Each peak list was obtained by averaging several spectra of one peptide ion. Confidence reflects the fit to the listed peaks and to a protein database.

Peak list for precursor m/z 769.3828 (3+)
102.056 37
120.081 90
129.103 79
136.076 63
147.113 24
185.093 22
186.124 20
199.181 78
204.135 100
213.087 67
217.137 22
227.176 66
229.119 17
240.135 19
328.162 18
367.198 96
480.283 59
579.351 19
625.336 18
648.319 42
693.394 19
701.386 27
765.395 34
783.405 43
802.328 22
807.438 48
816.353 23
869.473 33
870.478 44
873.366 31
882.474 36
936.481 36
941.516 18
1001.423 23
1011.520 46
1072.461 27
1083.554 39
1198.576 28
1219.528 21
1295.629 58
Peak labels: y1 +K 147.113, y2 +G 204.135, y3 +Y 367.198, y4 +L 480.283, y5 +V 579.351, y6 +N 693.394, y7 +N 807.438, y8 +E 936.481, y9 +F 1083.554, y10 +D 1198.576, y11 +P 1295.629, y11 2+ 648.319, b5 625.336, b7 +GT 783.405, b8 +V 882.474, b9 +E 1011.520, y1-H2O 129.103, y2-H2O 186.124, b7-H2O 765.395, int PD-CO 185.093, int PD 213.087, int VE 229.119, int NNV 328.162, imm. E 102.056, imm. F 120.081, imm. Y 136.076
Candidate peptides:
  YKGYLGTVEPDFENNVLYGK - high
Modifications: none; Calculated mass: 2305.1267 Da; Bond coverage: 14 of 19

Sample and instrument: Organism: Escherichia coli. Fragmented using HCD.